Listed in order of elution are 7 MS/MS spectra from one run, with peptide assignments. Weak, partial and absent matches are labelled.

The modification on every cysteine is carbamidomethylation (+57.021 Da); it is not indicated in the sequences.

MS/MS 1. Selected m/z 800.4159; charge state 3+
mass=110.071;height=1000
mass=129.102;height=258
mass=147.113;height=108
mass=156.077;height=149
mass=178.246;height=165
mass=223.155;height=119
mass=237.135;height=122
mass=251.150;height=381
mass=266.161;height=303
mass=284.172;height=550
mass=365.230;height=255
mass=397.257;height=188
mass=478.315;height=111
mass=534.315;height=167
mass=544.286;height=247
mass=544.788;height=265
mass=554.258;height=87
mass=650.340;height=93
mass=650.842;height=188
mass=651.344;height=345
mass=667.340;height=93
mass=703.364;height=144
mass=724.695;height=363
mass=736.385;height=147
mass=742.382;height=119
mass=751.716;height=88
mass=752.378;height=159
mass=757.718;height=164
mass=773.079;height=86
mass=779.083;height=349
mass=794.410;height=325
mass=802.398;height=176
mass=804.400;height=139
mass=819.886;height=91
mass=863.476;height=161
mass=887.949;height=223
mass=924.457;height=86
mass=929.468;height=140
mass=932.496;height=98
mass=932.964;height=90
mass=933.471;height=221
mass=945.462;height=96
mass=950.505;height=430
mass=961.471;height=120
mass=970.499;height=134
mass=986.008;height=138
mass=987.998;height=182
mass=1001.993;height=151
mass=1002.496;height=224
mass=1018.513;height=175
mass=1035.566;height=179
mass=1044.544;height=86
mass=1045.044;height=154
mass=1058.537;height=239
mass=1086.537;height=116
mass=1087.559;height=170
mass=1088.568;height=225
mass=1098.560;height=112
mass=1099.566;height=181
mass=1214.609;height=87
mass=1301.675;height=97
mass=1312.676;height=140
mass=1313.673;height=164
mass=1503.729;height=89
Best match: KVHLM(+15.99)GLTSN(+0.98)GGVHSSLEHLHK with an M+1 precursor (probable)
Fragment annotation: imm(H) at 110.071 | y2 at 284.172 | y8 at 950.505 | y12^2+i at 651.344 | parent-17^3 at 794.410 | y2-18 at 266.161 | y9^2+i at 544.788 | y1-18 at 129.102 | b3 at 365.230 | y9^2 at 544.286 | y9+i at 1088.568 | b18^2+i at 933.471 | y12^2 at 650.842 | y3 at 397.257 | b10+i at 1099.566 | y15^2 at 802.398 | y9 at 1087.559 | y4 at 534.315 | y7 at 863.476 | b10 at 1098.560 | b4 at 478.315 | y1 at 147.113 | y8-18 at 932.496 | b18^2 at 932.964 | b18-17^2 at 924.457

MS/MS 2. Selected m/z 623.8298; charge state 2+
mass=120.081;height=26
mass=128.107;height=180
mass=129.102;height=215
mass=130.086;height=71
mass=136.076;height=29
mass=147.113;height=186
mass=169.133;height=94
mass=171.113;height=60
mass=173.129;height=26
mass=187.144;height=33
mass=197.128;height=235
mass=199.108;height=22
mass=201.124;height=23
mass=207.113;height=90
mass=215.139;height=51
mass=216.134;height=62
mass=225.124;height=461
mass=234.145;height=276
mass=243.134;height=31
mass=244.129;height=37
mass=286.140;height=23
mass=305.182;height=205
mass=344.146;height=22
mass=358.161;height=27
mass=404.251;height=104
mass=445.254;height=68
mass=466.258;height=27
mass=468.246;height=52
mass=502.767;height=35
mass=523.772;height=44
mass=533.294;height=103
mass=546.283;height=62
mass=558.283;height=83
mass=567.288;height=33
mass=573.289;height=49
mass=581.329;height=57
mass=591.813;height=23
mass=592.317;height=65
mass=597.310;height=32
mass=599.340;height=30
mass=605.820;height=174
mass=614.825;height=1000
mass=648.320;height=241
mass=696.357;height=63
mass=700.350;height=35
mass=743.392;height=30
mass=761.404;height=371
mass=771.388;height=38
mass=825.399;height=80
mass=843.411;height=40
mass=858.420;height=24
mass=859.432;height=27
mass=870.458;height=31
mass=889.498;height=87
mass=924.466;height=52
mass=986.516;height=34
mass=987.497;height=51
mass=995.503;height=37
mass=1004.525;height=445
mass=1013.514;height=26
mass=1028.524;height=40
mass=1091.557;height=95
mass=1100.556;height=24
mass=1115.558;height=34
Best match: (+42.01)-LSDKLDEVASK (probable)
Fragment annotation: parent-18^2 at 614.825 | b2-18 at 225.124 | y9 at 1004.525 | y7 at 761.404 | y2 at 234.145 | y6 at 648.320 | y1-18 at 129.102 | y3 at 305.182 | y1 at 147.113 | a1 at 128.107 | y4 at 404.251 | y5 at 533.294 | y10 at 1091.557 | y8 at 889.498 | b7-18 at 825.399 | y1-17 at 130.086 | y8^2 at 445.254 | b6-18 at 696.357 | y10^2 at 546.283 | y2-18 at 216.134 | VA internal at 171.113 | b5-18 at 581.329 | b4-18 at 468.246 | b8-18 at 924.466 | a2 at 215.139 | y9-17 at 987.497 | b7 at 843.411 | DK internal at 244.129 | b9-18 at 995.503 | y9^2 at 502.767 | y9-18 at 986.516 | b2 at 243.134 | b5 at 599.340 | y7-18 at 743.392 | b3 at 358.161 | b9 at 1013.514 | b10 at 1100.556 | DEV internal at 344.146

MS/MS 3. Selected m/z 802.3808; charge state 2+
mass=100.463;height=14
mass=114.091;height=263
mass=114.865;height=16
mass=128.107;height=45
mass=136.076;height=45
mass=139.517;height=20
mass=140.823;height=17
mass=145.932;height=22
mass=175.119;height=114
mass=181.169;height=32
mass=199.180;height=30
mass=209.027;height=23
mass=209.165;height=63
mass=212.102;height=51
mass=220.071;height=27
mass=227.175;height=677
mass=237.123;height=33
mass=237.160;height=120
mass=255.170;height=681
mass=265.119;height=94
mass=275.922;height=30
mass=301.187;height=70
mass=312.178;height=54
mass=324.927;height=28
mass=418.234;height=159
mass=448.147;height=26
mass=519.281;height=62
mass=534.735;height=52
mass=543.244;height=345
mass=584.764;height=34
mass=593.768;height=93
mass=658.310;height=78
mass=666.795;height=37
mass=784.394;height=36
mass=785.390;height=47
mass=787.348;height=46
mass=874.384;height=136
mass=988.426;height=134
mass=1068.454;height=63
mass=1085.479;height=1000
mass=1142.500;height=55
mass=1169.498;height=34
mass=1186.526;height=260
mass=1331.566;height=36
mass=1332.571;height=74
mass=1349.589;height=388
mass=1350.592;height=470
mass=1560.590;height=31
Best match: (+42.01)-VIYTPNSECSVHR (favoured)
Fragment annotation: y9 at 1085.479 | b2 at 255.170 | a2 at 227.175 | y11+i at 1350.592 | y11 at 1349.589 | y9^2 at 543.244 | a1 at 114.091 | y10 at 1186.526 | b3 at 418.234 | y7 at 874.384 | y8 at 988.426 | b2-18 at 237.160 | y1 at 175.119 | YT internal at 265.119 | y10^2 at 593.768 | y5 at 658.310 | y11-17 at 1332.571 | y9-17 at 1068.454 | b4 at 519.281 | y2 at 312.178 | y9-17^2 at 534.735 | PN internal at 212.102 | y6 at 787.348 | imm(Y) at 136.076 | y10-18^2 at 584.764 | y10-17 at 1169.498 | YT-28 internal at 237.123

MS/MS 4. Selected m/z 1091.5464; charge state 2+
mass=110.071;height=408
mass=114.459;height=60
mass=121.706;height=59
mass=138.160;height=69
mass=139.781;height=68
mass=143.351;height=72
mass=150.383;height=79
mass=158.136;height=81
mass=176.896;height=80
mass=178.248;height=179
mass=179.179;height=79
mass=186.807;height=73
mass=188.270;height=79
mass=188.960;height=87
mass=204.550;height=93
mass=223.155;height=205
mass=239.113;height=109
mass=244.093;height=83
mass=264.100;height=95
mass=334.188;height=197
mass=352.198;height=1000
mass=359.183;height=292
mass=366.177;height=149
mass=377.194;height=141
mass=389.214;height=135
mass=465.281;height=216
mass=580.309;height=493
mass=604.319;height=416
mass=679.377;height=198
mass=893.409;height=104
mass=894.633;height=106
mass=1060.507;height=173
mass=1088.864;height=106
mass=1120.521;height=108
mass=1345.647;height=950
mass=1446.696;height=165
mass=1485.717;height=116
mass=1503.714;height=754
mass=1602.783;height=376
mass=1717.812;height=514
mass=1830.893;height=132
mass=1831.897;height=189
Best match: ITHIDVGTPQNLSSDNLW(+15.99)R (favoured)
Fragment annotation: b3 at 352.198 | y11 at 1345.647 | y13 at 1503.714 | y15 at 1717.812 | b5 at 580.309 | y4 at 604.319 | imm(H) at 110.071 | y14 at 1602.783 | y2-18 at 359.183 | b4 at 465.281 | b6 at 679.377 | b3-18 at 334.188 | y16+i at 1831.897 | y12 at 1446.696 | HID internal at 366.177 | y2 at 377.194 | y16 at 1830.893 | y13-18 at 1485.717 | TH internal at 239.113 | y7 at 893.409

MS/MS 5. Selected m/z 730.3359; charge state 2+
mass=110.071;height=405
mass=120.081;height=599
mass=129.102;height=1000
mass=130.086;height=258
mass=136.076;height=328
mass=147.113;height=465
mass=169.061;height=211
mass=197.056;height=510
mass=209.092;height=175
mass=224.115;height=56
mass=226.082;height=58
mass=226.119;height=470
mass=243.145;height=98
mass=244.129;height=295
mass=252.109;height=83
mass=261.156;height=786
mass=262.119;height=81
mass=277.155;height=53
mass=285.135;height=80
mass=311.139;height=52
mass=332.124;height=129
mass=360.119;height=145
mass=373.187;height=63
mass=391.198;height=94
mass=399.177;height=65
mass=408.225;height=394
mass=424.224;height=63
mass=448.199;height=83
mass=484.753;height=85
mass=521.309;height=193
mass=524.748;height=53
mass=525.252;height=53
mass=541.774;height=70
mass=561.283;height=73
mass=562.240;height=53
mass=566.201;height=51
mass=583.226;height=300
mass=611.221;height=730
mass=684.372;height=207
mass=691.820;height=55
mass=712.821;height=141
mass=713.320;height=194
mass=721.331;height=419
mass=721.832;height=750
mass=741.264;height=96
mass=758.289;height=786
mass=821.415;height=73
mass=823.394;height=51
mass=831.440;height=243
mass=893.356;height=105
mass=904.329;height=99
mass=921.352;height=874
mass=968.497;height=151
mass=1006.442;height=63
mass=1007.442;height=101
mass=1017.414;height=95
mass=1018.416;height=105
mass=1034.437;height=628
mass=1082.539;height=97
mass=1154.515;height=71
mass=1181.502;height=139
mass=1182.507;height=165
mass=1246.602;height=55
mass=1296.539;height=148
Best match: (+42.01)-DGYNHFYLFNK (probable)
Fragment annotation: y1-18 at 129.102 | b7-18 at 921.352 | y2 at 261.156 | b6-18 at 758.289 | b5-18 at 611.221 | b8-18 at 1034.437 | imm(F) at 120.081 | b2-18 at 197.056 | y1 at 147.113 | parent-18^2 at 721.331 | imm(H) at 110.071 | y3 at 408.225 | imm(Y) at 136.076 | y2-17 at 244.129 | y1-17 at 130.086 | y6 at 831.440 | y5 at 684.372 | y4 at 521.309 | b9-18+i at 1182.507 | y7 at 968.497 | b10-17 at 1296.539 | b3-18 at 360.119 | b9-18 at 1181.502 | y2-18 at 243.145 | y8 at 1082.539 | y3-17 at 391.198 | y7^2 at 484.753 | HFY internal at 448.199 | NH internal at 252.109 | FN internal at 262.119 | HF internal at 285.135 | HFYL internal at 561.283 | y8^2 at 541.774 | NHF internal at 399.177 | FYL internal at 424.224 | NH-28 internal at 224.115 | YNHF internal at 562.240 | YL internal at 277.155 | FY internal at 311.139

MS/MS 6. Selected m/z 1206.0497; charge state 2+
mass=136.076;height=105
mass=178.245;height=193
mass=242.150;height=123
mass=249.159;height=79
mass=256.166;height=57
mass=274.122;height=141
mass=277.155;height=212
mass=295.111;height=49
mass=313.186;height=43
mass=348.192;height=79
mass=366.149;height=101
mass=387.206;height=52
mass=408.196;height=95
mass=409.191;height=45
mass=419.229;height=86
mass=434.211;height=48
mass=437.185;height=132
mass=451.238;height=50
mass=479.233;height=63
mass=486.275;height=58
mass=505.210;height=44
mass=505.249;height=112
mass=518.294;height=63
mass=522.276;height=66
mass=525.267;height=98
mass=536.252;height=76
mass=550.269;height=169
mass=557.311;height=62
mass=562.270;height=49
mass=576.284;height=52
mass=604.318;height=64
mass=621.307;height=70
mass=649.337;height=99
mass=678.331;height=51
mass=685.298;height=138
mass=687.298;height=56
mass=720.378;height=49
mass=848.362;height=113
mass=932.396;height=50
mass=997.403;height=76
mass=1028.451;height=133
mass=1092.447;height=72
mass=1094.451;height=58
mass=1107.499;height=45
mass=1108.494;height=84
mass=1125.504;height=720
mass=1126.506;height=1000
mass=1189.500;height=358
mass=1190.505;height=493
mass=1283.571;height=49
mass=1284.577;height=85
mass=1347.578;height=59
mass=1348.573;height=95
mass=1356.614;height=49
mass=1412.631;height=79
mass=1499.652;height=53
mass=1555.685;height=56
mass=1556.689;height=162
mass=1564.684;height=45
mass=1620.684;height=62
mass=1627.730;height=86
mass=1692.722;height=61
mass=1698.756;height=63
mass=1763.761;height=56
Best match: LYMAAVAAGSGAGTPPM(+15.99)YCGGTYK with an M+1 precursor (probable)
Fragment annotation: y10-64+i at 1126.506 | y10-64 at 1125.504 | y10+i at 1190.505 | y10 at 1189.500 | b2 at 277.155 | b5 at 550.269 | y16-64+i at 1556.689 | MAA internal at 274.122 | y6 at 685.298 | y9-64 at 1028.451 | YMAA internal at 437.185 | AAV internal at 242.150 | y7 at 848.362 | imm(Y) at 136.076 | YMA internal at 366.149 | b6 at 649.337 | y5 at 525.267 | y12+i at 1348.573 | b3 at 408.196 | y12-64+i at 1284.577 | a2 at 249.159 | y9 at 1092.447 | a5 at 522.276 | b4 at 479.233 | y12 at 1347.578 | y16-64 at 1555.685 | a4 at 451.238 | b7 at 720.378 | y12-64 at 1283.571 | PPM(+15.99)Y internal at 505.210 | AAVA internal at 313.186

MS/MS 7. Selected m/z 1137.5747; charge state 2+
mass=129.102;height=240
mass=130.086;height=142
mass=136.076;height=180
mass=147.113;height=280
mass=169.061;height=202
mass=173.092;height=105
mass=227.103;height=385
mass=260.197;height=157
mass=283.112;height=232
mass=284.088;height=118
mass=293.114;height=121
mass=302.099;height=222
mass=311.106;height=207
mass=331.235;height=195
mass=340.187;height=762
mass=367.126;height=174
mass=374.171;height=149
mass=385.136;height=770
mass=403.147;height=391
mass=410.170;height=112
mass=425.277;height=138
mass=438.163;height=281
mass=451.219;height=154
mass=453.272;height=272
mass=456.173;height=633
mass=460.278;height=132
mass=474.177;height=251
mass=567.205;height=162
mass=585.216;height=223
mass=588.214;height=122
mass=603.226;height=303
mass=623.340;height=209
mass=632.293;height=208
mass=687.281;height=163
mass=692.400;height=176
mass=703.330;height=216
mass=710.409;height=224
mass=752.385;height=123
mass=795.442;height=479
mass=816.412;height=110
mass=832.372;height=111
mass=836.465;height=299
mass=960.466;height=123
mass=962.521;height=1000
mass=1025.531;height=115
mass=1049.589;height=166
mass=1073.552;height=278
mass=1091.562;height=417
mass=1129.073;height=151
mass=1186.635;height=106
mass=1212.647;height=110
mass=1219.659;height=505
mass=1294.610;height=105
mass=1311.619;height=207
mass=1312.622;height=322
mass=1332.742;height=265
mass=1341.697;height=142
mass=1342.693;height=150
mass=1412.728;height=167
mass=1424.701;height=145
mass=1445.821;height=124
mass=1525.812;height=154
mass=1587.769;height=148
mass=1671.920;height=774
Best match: (+42.01)-GSDTAEPELIKEPLEYEAIK (probable)
Fragment annotation: y8 at 962.521 | y14 at 1671.920 | b4-18 at 385.136 | PEL internal at 340.187 | b5-18 at 456.173 | y10 at 1219.659 | y9 at 1091.562 | b4 at 403.147 | EP internal at 227.103 | b12 at 1312.622 | b6 at 603.226 | y14^2 at 836.465 | y1 at 147.113 | y9-18 at 1073.552 | PELI internal at 453.272 | y11 at 1332.742 | y1-18 at 129.102 | PELIKE internal at 710.409 | b6-18 at 585.216 | b3 at 302.099 | PLEYEA internal at 703.330 | y5 at 623.340 | PLEYE internal at 632.293 | b2-18 at 169.061 | y3 at 331.235 | imm(Y) at 136.076 | y2 at 260.197 | y1-17 at 130.086 | y4 at 460.278 | y12 at 1445.821 | y6 at 752.385 | EY internal at 293.114 | b3-18 at 284.088 | b12-18 at 1294.610 | TA internal at 173.092

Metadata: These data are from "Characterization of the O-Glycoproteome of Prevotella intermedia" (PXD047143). Source organism: Prevotella intermedia ATCC 25611 = DSM 20706. Conditions of this sample: strain: ATCC 25611. Digestion enzyme: trypsin. The measurements were made on Orbitrap Fusion Lumos.